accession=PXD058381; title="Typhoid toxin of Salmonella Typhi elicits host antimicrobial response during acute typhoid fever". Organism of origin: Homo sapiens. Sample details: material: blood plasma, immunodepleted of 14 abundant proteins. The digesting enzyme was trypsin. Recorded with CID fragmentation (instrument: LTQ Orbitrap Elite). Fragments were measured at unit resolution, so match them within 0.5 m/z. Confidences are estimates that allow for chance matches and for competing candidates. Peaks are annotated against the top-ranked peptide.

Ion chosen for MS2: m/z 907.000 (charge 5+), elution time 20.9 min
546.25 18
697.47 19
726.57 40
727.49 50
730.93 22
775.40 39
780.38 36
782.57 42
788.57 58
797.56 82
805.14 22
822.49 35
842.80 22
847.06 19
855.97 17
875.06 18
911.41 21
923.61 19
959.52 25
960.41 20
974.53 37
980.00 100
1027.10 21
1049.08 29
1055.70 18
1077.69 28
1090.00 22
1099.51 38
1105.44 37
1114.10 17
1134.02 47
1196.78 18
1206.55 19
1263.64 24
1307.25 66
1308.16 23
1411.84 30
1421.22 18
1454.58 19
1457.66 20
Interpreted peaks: y4 546.25 | y6 +ND 775.40 | y18(2+) 1049.08 | y21(2+) +GEE 1206.55 | y22(2+) +N 1263.64 | y22(3+) 842.80 | y23(2+) +S 1307.25 | y26(3+) +PNI 980.00 | b14(2+) 797.56 | b17(2+) +PNI 959.52 | b27(3+) 1027.10
Candidate sequences: {"HSQGLRDQGNQEQDPNISNGEEEEEKEPGEVGTHNDNQER via the M+1 peak": "55%"}
Neutral mass: 4529.964 Da (M+1 peak)